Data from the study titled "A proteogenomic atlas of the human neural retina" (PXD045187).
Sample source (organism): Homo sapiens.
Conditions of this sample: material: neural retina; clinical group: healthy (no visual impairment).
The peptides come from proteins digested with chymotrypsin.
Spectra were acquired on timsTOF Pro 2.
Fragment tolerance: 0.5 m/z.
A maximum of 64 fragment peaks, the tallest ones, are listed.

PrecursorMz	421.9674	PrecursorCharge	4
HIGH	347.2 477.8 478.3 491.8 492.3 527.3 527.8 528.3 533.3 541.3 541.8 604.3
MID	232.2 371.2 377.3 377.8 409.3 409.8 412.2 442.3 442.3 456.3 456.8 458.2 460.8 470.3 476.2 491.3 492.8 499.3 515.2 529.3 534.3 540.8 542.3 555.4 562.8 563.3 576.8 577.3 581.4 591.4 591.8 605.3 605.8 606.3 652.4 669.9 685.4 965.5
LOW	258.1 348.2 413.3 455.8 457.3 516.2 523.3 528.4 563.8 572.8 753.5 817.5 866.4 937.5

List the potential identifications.
VNERNARAAVAGEDGR, 99%

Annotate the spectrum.
232.2,y2
347.2,y3
456.3,b8(2+)
458.2,y4-H2O
476.2,y4
491.8,b9(2+)
499.3,b4
515.2,y5-H2O
527.8,y11-H2O(2+)
533.3,y5
534.3,y5 isotope
541.3,b10(2+)
576.8,b11(2+)
604.3,y6
669.9,b13(2+)
685.4,y7-H2O
965.5,b9-NH3

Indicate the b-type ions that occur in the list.
b4, b8, b9, b10, b11 and b13.